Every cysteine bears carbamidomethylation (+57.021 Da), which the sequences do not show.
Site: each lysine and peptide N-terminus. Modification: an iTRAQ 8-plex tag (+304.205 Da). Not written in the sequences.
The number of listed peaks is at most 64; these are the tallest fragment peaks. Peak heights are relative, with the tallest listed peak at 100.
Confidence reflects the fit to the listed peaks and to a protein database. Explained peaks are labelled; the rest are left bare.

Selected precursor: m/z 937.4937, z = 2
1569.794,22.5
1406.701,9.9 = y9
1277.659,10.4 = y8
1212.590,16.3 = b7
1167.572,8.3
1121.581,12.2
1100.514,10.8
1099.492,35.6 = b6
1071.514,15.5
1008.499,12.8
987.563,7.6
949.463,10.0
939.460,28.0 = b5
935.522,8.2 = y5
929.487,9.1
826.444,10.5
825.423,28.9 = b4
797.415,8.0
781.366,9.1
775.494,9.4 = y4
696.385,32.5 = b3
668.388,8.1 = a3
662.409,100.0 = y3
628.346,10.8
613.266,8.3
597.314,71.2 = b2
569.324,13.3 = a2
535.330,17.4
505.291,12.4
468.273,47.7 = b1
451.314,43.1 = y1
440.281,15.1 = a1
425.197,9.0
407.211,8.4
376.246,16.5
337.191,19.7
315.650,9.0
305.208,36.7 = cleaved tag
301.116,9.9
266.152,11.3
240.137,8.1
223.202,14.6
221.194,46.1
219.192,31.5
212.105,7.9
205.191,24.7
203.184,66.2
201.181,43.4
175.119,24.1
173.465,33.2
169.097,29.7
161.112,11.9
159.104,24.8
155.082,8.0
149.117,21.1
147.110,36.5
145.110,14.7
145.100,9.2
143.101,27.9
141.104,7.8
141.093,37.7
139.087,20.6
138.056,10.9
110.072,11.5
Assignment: YEVENCLPNK
Estimated probability: 0.99
PTMs: only the fixed ones; Precursor neutral mass: 1872.973 Da

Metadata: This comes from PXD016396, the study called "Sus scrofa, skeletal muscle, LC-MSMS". Sampled organism(s): Sus scrofa domesticus. Sample details: run type: fraction series; strain: Duroc x Landrace x Large White crossbred; material: longissimus dorsi skeletal muscle; multiplexed diets: control (1.31% lysine), lysine deficiency (0.83% lysine), lysine rescue, pooled reference; fraction: 10. Protease: trypsin. Instrument and fragmentation method: Orbitrap Fusion, HCD.